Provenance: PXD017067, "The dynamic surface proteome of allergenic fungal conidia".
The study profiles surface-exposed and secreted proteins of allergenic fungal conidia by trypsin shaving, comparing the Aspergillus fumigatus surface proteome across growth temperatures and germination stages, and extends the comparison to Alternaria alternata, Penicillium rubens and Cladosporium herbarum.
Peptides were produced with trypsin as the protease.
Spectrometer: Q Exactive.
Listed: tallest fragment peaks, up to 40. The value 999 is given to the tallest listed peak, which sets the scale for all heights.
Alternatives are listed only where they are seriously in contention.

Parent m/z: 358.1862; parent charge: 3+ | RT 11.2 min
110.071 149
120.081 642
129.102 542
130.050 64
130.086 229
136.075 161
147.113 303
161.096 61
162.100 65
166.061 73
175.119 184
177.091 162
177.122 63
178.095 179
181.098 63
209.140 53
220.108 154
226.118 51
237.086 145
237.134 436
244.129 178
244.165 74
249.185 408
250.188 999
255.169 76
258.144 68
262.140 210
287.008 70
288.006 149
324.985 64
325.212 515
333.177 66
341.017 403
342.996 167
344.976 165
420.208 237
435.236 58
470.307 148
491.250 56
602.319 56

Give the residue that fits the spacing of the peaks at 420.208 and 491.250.
The match is alanine (A): gap 71.042, residue mass 71.037.

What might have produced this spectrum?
{"VHPTFASADK": 0.99}

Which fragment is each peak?
immonium H at 110.071, immonium F at 120.081, y1-H2O at 129.102, y1-NH3 at 130.086, y1 at 147.113, a2 at 209.140, b2 at 237.134, y2-H2O at 244.129, y2 at 262.140, y3 at 333.177, y4 at 420.208, b4 at 435.236, y5 at 491.250

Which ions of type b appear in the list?
b2 and b4.

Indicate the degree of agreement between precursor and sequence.
That is an error of +1.7 ppm, since the calculated m/z is 358.1856.